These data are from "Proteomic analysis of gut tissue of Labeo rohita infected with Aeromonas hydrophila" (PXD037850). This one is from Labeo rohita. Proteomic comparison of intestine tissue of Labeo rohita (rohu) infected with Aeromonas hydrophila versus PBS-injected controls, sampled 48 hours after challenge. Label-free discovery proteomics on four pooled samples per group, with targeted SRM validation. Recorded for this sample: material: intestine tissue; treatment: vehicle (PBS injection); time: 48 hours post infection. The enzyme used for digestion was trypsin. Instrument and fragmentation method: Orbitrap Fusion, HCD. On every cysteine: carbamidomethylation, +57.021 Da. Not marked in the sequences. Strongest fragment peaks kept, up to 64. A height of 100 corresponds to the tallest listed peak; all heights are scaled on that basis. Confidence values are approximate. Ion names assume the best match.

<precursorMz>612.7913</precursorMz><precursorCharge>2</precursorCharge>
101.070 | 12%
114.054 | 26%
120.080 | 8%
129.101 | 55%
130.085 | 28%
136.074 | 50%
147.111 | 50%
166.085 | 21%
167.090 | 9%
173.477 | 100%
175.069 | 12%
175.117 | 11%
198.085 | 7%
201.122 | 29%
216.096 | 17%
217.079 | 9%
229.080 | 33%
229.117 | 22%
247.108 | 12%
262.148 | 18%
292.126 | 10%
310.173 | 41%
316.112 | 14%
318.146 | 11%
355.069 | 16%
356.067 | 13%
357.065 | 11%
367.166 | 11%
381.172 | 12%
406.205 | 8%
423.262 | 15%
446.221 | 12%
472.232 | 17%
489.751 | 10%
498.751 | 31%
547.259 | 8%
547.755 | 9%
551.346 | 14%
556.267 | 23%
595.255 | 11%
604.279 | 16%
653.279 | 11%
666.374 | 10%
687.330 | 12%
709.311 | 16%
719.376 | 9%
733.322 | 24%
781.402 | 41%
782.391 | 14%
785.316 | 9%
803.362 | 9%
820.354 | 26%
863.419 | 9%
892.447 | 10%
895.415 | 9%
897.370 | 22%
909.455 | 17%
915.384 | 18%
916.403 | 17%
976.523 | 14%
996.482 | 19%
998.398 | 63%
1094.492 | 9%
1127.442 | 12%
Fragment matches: 147.111 y1, 310.173 y2, 423.262 y3, 551.346 y4, 666.374 y5, 781.402 y6, 909.455 y7, 996.482 y8, 498.751 y8^2, 556.267 y9^2, 114.054 b1, 229.080 b2, 316.112 b3, 915.384 b8, 129.101 y1-18, 130.085 y1-17, 892.447 y7-17, 446.221 y7-18^2, 489.751 y8-18^2, 1094.492 y9-17, 547.259 y9-18^2, 547.755 y9-17^2, 897.370 b8-18, 604.279 precursor-17^2, 472.232 internal-DDKL, 101.070 immonium Q, 136.074 immonium Y
Hits:
- [Acetyl]-ADSQDDKLYK (near certain, 99%)
Modifications: acetylation on the N-terminus
Molecular formula: C52H81N13O21
Monoisotopic mass: 1223.5670 Da
Matched intensity: 49%
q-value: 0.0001
Residues whose order the peaks leave open: none